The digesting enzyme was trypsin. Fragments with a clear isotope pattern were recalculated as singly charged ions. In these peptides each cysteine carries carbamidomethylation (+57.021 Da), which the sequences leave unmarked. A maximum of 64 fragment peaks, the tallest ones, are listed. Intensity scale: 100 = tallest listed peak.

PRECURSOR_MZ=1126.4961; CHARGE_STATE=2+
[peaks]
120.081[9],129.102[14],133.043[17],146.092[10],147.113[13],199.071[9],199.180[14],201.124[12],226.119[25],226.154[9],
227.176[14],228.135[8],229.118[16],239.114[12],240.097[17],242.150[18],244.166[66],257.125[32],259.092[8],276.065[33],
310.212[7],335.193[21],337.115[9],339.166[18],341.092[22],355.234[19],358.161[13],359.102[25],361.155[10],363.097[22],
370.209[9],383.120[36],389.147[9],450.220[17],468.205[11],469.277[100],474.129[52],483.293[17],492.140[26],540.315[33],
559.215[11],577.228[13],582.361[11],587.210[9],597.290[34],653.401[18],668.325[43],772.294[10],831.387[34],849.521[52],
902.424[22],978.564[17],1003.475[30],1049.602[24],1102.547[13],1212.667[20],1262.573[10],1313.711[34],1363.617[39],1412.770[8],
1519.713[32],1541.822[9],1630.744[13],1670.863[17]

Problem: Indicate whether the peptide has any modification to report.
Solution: No reportable modification.

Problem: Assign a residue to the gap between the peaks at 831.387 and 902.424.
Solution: That is a gap of 71.037, so it matches alanine (A) (residue mass 71.037).

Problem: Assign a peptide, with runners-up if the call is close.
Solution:
* ESCDIQGVTCVTAYAFDSTK (very strong)

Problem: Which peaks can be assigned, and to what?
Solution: [(147.11, "y1"), (335.19, "y3"), (450.22, "y4"), (597.29, "y5"), (668.33, "y6"), (831.39, "y7"), (902.42, "y8"), (1003.48, "y9"), (1102.55, "y10"), (1262.57, "y11"), (1363.62, "y12"), (1519.71, "y14"), (492.14, "b4"), (129.10, "y1-18"), (1630.74, "y15-17"), (199.07, "b2-18"), (359.10, "b3-18"), (474.13, "b4-18"), (587.21, "b5-18"), (772.29, "b7-18"), (361.16, "internal-VTC"), (363.10, "internal-SCD"), (389.15, "internal-CDI"), (120.08, "imm. F"), (133.04, "imm. C(cam)")]

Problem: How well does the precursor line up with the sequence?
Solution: m/z calculated: 1126.4959. Resulting error: +0.2 ppm.

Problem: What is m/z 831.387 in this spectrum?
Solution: That peak, m/z 831.387, is y7: the last 7 residues (YAFDSTK), charge 1+.